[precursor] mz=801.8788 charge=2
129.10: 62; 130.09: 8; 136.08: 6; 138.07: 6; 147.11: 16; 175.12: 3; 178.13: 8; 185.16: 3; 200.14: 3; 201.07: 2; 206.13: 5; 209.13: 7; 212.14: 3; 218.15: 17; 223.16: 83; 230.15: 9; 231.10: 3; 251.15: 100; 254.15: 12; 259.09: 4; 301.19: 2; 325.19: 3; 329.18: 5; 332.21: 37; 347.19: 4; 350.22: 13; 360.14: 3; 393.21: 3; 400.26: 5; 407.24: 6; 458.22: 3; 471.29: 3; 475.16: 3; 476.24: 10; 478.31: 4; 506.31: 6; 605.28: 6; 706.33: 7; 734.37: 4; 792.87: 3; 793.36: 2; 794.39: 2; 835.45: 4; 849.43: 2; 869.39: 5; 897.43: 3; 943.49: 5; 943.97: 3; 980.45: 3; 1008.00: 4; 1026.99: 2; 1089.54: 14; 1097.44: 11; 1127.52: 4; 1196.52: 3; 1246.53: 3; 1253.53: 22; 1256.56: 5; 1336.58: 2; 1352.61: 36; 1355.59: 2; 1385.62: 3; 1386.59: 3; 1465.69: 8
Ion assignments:
147.11,y1
218.15,y2
347.19,y3
476.24,y4
605.28,y5
706.33,y6
869.39,y7
1097.44,y8
1196.52,y9
1253.53,y10
1352.61,y11
1465.69,y12
251.15,b2
350.22,b3
407.24,b4
506.31,b5
734.37,b6
897.43,b7
1127.52,b9
1256.56,b10
129.10,y1-H2O
130.09,y1-NH3
200.14,y2-H2O
329.18,y3-H2O
458.22,y4-H2O
332.21,b3-H2O
223.16,a2
478.31,a5
792.87,precursor-H2O^2
793.36,precursor-NH3^2
231.10,internal TE
259.09,internal EE
360.14,internal TEE
136.08,imm Y
First choice: HLVGVC(nem)YTEEEAK
Certainty: 0.99
Could also be: none in contention
Protein match: Cytochrome c-1 (Cyc1, D3ZFQ8)
Protein positions: 135-147
Protein's organism: Rattus norvegicus
Neutral mass: 1601.743 Da

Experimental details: Species of origin: Rattus norvegicus. Experimental condition: material: cardiac mitochondria; treatment: ex vivo ischemia-reperfusion; medium: hyperglycemic Krebs-Henseleit buffer. The enzyme used for digestion was trypsin. Acquisition instrument: Q Exactive HF.